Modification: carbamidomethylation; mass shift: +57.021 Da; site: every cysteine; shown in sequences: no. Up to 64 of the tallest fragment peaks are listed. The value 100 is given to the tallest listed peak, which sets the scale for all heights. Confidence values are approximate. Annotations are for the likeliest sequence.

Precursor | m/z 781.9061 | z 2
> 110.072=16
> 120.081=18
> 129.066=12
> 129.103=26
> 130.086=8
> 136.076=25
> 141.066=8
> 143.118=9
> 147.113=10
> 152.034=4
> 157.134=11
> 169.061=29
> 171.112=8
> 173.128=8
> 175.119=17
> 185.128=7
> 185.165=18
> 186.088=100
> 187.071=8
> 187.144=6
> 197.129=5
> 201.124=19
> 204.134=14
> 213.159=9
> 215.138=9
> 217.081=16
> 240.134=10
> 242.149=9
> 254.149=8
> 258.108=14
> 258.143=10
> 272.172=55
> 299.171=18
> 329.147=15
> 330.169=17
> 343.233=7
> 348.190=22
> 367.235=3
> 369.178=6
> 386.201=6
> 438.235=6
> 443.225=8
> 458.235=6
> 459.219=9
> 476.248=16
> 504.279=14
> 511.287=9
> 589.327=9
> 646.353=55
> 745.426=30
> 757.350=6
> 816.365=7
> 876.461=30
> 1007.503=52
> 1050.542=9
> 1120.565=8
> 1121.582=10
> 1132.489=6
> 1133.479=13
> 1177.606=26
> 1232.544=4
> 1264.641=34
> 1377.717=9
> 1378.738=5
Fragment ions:
- 147.11: y(1)
- 204.13: y(2)
- 348.19: y(4)
- 476.25: y(5)
- 589.33: y(6)
- 646.35: y(7)
- 745.43: y(8)
- 876.46: y(9)
- 1007.50: y(10)
- 1177.61: y(12)
- 1264.64: y(13)
- 1377.72: y(14)
- 186.09: b(2)
- 299.17: b(3)
- 386.20: b(4)
- 443.23: b(5)
- 129.10: y(1)-H2O
- 130.09: y(1)-NH3
- 458.24: y(5)-H2O
- 459.22: y(5)-NH3
- 169.06: b(2)-NH3
- 369.18: b(4)-NH3
- 143.12: internal GI-CO
- 171.11: internal GI
- 173.13: internal LS-CO
- 201.12: internal LS
- 240.13: internal LSG-H2O
- 242.15: internal QL
- 258.14: internal LSG
Top hit: GQLSGIMMVGLQGSGK
Probability: 99%
Modified residues: none
Calculated mass: 1561.7956 Da
Error: +1.3 ppm
Matched intensity: 60%
Protein: Signal recognition particle protein (ffh, Q1D2W0)
Observed mass: 1561.798 Da

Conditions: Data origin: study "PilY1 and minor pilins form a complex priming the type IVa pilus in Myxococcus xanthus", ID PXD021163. The specimen is from Myxococcus xanthus DK 1622. enzyme=trypsin. Analysis was carried out on Q Exactive.